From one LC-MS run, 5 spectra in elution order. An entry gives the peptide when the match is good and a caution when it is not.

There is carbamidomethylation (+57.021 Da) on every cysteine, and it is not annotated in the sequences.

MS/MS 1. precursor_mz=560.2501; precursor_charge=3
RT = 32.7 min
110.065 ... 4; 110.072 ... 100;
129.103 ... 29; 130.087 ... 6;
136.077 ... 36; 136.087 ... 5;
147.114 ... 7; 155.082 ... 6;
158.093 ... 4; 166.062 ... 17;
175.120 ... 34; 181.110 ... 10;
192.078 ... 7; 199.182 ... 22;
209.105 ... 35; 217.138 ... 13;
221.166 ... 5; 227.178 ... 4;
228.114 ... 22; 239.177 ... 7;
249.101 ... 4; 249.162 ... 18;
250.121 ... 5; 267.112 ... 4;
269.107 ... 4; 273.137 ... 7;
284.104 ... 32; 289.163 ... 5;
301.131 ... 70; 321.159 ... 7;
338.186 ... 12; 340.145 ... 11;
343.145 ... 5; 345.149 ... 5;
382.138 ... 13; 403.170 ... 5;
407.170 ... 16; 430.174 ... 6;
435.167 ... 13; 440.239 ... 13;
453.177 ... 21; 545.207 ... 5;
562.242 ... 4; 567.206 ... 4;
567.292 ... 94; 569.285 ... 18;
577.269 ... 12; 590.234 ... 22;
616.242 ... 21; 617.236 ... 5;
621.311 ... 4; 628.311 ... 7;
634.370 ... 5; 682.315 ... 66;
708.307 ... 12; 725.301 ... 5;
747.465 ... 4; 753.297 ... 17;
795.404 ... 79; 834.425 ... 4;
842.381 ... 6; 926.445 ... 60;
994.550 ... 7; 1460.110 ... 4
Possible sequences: {"YHEDAHMLDTQYR": "99%"}
Peak labels: y1 = 175.120; y2 = 338.186; y4 = 567.292; y5 = 682.315; y6 = 795.404; y7 = 926.445; b2 = 301.131; b3 = 430.174; b4 = 545.207; b5 = 616.242; b6 = 753.297; y1-NH3 = 158.093; y2-NH3 = 321.159; a2 = 273.137; a6 = 725.301; int. AH-CO = 181.110; int. AH = 209.105; int. HE-H2O = 249.101; int. HE = 267.112; int. HM = 269.107; int. AHM = 340.145; int. HED = 382.138; int. HEDA = 453.177; Imm-H = 110.072; Imm-Y = 136.077

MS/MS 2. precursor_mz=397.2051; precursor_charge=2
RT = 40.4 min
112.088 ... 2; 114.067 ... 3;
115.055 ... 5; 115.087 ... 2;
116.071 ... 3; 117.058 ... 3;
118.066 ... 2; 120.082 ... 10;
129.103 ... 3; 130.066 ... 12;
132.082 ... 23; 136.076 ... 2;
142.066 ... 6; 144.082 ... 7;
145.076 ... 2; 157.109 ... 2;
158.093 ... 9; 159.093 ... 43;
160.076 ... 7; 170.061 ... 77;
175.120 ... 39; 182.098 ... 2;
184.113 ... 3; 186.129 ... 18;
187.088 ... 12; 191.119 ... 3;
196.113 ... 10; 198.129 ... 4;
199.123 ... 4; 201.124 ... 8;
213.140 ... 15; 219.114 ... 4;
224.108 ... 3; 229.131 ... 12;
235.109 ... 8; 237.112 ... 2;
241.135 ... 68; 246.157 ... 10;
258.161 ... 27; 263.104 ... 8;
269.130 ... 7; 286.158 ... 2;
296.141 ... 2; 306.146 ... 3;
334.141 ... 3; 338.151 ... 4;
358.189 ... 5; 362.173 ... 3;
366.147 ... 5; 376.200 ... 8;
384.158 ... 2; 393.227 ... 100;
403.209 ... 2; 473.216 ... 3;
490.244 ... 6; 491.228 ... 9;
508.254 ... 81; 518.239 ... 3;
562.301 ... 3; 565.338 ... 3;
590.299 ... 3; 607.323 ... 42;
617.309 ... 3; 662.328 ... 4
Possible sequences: {"WVDFAR": "99%"}
Peak labels: y1 = 175.120; y2 = 246.157; y3 = 393.227; y4 = 508.254; y5 = 607.323; b2 = 286.158; y1-H2O = 157.109; y1-NH3 = 158.093; y2-NH3 = 229.131; y3-NH3 = 376.200; y4-H2O = 490.244; y4-NH3 = 491.228; y5-NH3 = 590.299; a2 = 258.161; int. FA-CO = 191.119; int. FA = 219.114; int. DF-CO = 235.109; int. DF = 263.104; int. DFA = 334.141; int. VDF = 362.173; Imm-R-NH3 = 112.088; Imm-F = 120.082; Imm-W = 159.093

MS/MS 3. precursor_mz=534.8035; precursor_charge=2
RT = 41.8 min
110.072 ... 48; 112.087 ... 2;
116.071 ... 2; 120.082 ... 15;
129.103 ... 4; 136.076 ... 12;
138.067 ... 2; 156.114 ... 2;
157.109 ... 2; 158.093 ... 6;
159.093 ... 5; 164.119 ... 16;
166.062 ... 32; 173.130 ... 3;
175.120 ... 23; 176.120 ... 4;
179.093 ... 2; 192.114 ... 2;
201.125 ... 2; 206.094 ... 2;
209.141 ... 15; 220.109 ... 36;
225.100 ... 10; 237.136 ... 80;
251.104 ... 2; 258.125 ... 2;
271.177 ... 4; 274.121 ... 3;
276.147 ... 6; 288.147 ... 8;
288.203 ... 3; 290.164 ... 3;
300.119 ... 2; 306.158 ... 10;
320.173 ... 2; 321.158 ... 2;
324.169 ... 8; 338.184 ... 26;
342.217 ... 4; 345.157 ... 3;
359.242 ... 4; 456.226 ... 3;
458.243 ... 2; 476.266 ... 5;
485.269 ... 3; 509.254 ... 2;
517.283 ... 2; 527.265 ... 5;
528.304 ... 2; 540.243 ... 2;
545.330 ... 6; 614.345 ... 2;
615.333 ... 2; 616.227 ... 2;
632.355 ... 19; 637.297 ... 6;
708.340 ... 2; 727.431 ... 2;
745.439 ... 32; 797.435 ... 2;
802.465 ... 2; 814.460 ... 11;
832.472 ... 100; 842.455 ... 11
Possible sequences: {"VHSLSWALR": "99%"}
Peak labels: y1 = 175.120; y2 = 288.203; y3 = 359.242; y5 = 632.355; y6 = 745.439; y7 = 832.472; y8²⁺ = 485.269; b2 = 237.136; b3 = 324.169; y1-H2O = 157.109; y1-NH3 = 158.093; y2-NH3 = 271.177; y3-NH3 = 342.217; y5-H2O = 614.345; y5-NH3 = 615.333; y6-H2O = 727.431; y7-H2O = 814.460; y8-H2O²⁺ = 476.266; b3-H2O = 306.158; a2 = 209.141; int. SL-CO = 173.130; int. SL = 201.125; int. HS = 225.100; int. WA = 258.125; int. SW = 274.121; int. SWA = 345.157; int. LSWA = 458.243; Imm-H = 110.072; Imm-R-NH3 = 112.087; Imm-W = 159.093
Another precursor seems to contribute: YSSDYFQAPSDYR, charge 3, m/z 533.57; its peaks: b2 = 251.104; y2 = 338.184; y4 = 540.243; b5 = 616.227; y5 = 637.297; y6 = 708.340

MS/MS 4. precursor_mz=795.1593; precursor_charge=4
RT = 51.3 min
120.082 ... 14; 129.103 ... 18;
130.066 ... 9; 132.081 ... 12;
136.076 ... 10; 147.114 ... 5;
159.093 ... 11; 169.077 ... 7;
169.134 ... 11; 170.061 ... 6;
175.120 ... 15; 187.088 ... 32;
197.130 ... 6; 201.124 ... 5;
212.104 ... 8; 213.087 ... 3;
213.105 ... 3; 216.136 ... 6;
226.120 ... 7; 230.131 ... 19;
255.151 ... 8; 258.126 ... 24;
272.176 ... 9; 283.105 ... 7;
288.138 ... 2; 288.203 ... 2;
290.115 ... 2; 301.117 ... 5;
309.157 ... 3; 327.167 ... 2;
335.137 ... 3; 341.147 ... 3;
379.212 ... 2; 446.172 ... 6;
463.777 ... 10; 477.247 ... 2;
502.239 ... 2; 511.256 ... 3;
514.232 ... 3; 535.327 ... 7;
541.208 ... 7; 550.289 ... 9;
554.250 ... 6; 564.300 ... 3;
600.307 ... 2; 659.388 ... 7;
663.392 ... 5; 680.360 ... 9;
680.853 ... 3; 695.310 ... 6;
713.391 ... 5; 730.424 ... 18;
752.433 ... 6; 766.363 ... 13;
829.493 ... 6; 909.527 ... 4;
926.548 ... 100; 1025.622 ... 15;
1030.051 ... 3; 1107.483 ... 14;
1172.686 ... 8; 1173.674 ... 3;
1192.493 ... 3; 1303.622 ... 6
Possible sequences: {"AWEGNYLASKPDTPQTSGTFVPVANELKR via the M+1 peak": "90%"}
Peak labels: y1 = 175.120; y5 = 659.388; y6 = 730.424; y7 = 829.493; y8 = 926.548; y8²⁺ = 463.777; y9 = 1025.622; y10 = 1172.686; b2 = 258.126; y6-NH3 = 713.391; y8-NH3 = 909.527; b5-NH3 = 541.208; b11-H2O²⁺ = 600.307; a2 = 230.131; int. VP-CO = 169.134; int. VP = 197.130; int. PD = 213.087; int. SK = 216.136; int. PQ = 226.120; int. EGN-H2O = 283.105; int. EGN = 301.117; int. TPQ-H2O = 309.157; int. TPQ = 327.167; int. GNY = 335.137; int. PVANE = 511.256; Imm-F = 120.082; Imm-Y = 136.076; Imm-W = 159.093

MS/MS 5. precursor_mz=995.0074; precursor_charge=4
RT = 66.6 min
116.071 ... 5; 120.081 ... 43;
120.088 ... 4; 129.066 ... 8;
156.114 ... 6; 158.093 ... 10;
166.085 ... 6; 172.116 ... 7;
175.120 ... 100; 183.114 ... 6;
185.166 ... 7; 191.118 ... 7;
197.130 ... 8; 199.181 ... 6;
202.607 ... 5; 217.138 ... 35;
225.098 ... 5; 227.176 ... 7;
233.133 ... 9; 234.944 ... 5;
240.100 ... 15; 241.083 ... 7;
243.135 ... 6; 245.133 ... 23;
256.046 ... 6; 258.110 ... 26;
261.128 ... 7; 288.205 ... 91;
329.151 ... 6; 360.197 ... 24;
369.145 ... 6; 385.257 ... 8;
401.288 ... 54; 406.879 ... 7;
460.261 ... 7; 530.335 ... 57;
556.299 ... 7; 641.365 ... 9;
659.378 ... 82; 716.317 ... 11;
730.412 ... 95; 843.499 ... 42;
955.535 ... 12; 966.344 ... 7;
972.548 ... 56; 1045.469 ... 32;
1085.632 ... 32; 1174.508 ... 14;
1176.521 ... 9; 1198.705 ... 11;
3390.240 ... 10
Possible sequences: {"M[Oxidation]IVMASHMQEQEVGDGTNFVLVFAGALLELAEELLR": "80%", "MIVM[Oxidation]ASHMQEQEVGDGTNFVLVFAGALLELAEELLR": "5%"}
The peaks do not settle the modification site.
Peak labels (first sequence): y1 = 175.120; y2 = 288.205; y3 = 401.288; y4 = 530.335; y5 = 659.378; y6 = 730.412; y7 = 843.499; y8 = 972.548; y9 = 1085.632; y10 = 1198.705; b2 = 261.128; b3 = 360.197; b9 = 1045.469; b10 = 1174.508; b12²⁺ = 716.317; y1-NH3 = 158.093; y5-H2O = 641.365; b2-CH4SO = 197.130; a2 = 233.133; int. AG = 129.066; int. LL-CO = 199.181; int. SH = 225.098; int. LL = 227.176; int. QE-H2O = 240.100; int. LE = 243.135; int. QE = 258.110; Imm-F = 120.081

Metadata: The sample is from Homo sapiens. The sample was digested using trypsin. How were the ions fragmented? By HCD.